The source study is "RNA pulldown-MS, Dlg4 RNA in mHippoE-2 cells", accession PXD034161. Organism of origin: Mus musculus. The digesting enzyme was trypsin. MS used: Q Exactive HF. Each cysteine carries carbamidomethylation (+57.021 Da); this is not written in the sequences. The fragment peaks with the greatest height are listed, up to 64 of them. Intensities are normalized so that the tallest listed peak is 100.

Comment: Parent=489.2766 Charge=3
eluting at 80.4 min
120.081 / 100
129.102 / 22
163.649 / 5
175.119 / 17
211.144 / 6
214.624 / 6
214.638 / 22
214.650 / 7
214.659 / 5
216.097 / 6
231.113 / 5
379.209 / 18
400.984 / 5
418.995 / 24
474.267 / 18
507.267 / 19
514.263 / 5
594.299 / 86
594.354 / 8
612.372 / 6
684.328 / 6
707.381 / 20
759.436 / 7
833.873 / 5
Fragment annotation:
mz,ion
175.119,y1 +R
379.209,y3 +FG
507.267,y4 +Q
594.299,y5 +S
707.381,y6 +L
612.372,b6
759.436,b7 +F
211.144,b2-17
216.097,internal-SQ
120.081,imm(F)
Sequence: KVPLSSFLSQFGR
Reliability: 99%
Alternatives: none close
Elemental formula: C68H108N18O18
Calculated monoisotopic mass: 1464.8089 Da
Bonds covered: 6 of 12
Protein match: RNA 5'-monophosphate methyltransferase (Bcdin3d, Q91YP1)
Protein positions: 144-156
Taxon: Mus musculus
Measured neutral mass: 1464.808 Da
Order not fixed by the main ion series: K1-S6, F11-G12